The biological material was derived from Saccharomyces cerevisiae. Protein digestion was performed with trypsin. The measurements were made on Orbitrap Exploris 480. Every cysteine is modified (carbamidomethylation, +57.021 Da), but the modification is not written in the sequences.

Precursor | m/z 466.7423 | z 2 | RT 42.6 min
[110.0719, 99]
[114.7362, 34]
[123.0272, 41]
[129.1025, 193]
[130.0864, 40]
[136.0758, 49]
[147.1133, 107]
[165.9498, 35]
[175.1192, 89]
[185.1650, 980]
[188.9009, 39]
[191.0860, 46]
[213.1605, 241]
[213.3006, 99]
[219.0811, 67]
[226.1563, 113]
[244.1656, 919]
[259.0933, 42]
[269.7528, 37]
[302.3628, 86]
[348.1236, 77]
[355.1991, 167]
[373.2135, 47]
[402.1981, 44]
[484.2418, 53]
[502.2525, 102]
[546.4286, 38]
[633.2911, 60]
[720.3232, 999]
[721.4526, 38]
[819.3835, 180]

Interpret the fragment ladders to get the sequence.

Neutral precursor mass: 931.470 Da, from m/z 466.7423 at charge 2+.

y series, C-terminal end first, starting from the mass of water plus a proton (19.018):
y1 147.1133: +128.0955 = K
y2 244.1656: +97.0523 = P
y3 373.2135: +129.0479 = E
y4 502.2525: +129.0390 = E
y5 633.2911: +131.0386 = M
y6 720.3232: +87.0321 = S
y7 819.3835: +99.0603 = V
Subtracting the last y ion from MH+: 113.09 = L/I

The match is IVSMEEPK (calculated mass 931.468 Da). Caveat: nothing in these steps tells L from I.

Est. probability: 0.99
Ion assignments: y6 at 720.32; a2 at 185.17; y2 at 244.17; b2 at 213.16; y1-H2O at 129.10; y7 at 819.38; y3-H2O at 355.20; y2-H2O at 226.16; y1 at 147.11; y4 at 502.25; int SME at 348.12; int SM at 219.08; y5 at 633.29; y4-H2O at 484.24; y3 at 373.21; int SM-CO at 191.09; int EE at 259.09; y1-NH3 at 130.09